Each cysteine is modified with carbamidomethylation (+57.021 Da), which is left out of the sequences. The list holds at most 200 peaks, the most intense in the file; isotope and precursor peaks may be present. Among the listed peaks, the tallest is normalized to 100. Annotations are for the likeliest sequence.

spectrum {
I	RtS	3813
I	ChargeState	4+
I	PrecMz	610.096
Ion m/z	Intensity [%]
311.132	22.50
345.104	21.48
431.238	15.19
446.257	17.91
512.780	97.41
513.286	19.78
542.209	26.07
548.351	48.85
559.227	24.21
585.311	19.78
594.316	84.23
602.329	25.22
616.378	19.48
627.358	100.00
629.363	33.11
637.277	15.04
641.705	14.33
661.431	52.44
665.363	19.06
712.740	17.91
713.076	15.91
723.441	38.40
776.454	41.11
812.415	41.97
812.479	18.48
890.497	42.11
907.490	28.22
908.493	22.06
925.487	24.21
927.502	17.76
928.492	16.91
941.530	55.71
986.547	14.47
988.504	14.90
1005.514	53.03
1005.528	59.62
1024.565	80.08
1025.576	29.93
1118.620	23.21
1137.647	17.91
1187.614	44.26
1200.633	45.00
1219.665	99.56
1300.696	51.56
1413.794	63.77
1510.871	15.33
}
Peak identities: {"627.358": "y6+", "512.780": "b10++", "594.316": "y11++", "1024.565": "b10+", "1413.794": "b13+", "1300.696": "y12+", "1187.614": "y11+", "812.415": "b8+", "1025.576": "b10+ 13C", "907.490": "b9-H2O+", "925.487": "b9+", "908.493": "b9-H2O+ 13C", "513.286": "b10++ 13C", "585.311": "y11-H2O++", "665.363": "b7-H2O+", "812.479": "y8+", "712.740": "y20+++", "1137.647": "b11+", "927.502": "y9+", "713.076": "y20+++ 13C", "1510.871": "b14+", "431.238": "y4+"}
Ranking:
#1 TAEPVKGEIVLLYPDGKPVANAR (confidence 99%)
PTMs: none; Chemical formula: C110H181N29O33; Cleavages seen: 11 of 22; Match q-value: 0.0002; Precursor neutral mass: 2436.355 Da

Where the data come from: enzyme=trypsin. Mass spectrometer: timsTOF HT.